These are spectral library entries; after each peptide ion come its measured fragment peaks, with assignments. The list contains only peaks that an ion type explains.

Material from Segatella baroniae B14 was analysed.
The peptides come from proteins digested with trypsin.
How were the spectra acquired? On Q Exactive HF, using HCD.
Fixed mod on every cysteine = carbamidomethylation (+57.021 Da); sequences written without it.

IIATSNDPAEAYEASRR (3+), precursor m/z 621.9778
1. 136.076 -> 3 [Imm-Y]
2. 141.102 -> 1 [internal PA-CO]
3. 155.081 -> 1 [internal AT-H2O]
4. 157.133 -> 1 [internal IA-CO]
5. 158.092 -> 2 [y1-NH3]
6. 169.097 -> 2 [internal PA]
7. 173.092 -> 1 [internal AT]
8. 175.119 -> 10 [y1]
9. 185.128 -> 2 [internal IA]
10. 199.180 -> 29 [a2]
11. 227.175 -> 12 [b2]
12. 298.140 -> 2 [internal PAE]
13. 298.212 -> 2 [b3]
14. 317.109 -> 2 [internal SND]
15. 369.177 -> 1 [internal PAEA]
16. 418.156 -> 1 [internal TSND]
17. 426.719 -> 2 [y7++]
18. 489.288 -> 2 [y4]
19. 566.280 -> 2 [y10-H2O++]
20. 566.774 -> 3 [y10-NH3++]
21. 575.286 -> 100 [y10++]
22. 601.311 -> 1 [y5-NH3]
23. 623.793 -> 1 [y11-H2O++]
24. 632.800 -> 3 [y11++]
25. 689.820 -> 4 [y12++]
26. 733.337 -> 13 [y13++]
27. 764.366 -> 2 [y6-NH3]
28. 783.861 -> 20 [y14++]
29. 810.375 -> 9 [y15-H2O++]
30. 819.379 -> 74 [y15++]
31. 835.408 -> 2 [y7-NH3]
32. 852.437 -> 3 [y7]
33. 866.911 -> 1 [y16-H2O++]
34. 875.921 -> 7 [y16++]
35. 964.444 -> 1 [y8-NH3]
36. 1132.539 -> 4 [y10-NH3]
37. 1149.562 -> 2 [y10]
Reliability: high